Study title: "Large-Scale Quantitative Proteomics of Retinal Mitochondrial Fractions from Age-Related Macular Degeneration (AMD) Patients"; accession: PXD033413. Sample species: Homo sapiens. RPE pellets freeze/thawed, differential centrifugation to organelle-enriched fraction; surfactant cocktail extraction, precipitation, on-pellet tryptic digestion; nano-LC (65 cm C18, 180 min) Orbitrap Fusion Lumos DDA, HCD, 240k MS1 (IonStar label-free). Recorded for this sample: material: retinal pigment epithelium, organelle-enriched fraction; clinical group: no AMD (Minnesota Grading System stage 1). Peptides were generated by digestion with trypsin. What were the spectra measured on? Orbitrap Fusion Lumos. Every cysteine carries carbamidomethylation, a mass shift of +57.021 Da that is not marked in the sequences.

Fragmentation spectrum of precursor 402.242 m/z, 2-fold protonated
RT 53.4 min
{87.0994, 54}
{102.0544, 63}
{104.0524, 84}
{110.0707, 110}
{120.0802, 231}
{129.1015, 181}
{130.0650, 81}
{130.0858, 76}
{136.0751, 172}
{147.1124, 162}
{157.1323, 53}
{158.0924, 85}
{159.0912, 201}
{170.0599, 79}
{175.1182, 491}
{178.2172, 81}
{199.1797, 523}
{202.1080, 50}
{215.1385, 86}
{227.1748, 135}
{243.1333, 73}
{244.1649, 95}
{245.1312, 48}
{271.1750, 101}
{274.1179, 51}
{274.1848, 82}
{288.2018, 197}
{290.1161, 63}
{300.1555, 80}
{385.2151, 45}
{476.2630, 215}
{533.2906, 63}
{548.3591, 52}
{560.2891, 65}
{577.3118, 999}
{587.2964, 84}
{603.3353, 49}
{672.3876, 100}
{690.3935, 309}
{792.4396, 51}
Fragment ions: [(175.1182, "y1 +R"), (288.2018, "y2 +L"), (476.2630, "y4 +GM"), (577.3118, "y5 +T"), (690.3935, "y6 +L"), (227.1748, "b2 +IL"), (158.0924, "y1-NH3"), (271.1750, "y2-NH3"), (560.2891, "y5-NH3"), (672.3876, "y6-H2O"), (199.1797, "a2"), (215.1385, "int. LT"), (245.1312, "int. ML"), (290.1161, "int. TGM"), (104.0524, "M immonium")]
Possible sequences: {"ILTGMLR": "98%"}
Calculated mass: 802.4735 Da
Bond coverage: 5 of 6
From protein: Vesicle transport through interaction with t-SNAREs homolog 1A (VTI1A, Q96AJ9)
Protein's organism: Homo sapiens
Measured neutral mass: 802.469 Da
Order not fixed by the main ion series: G4-M5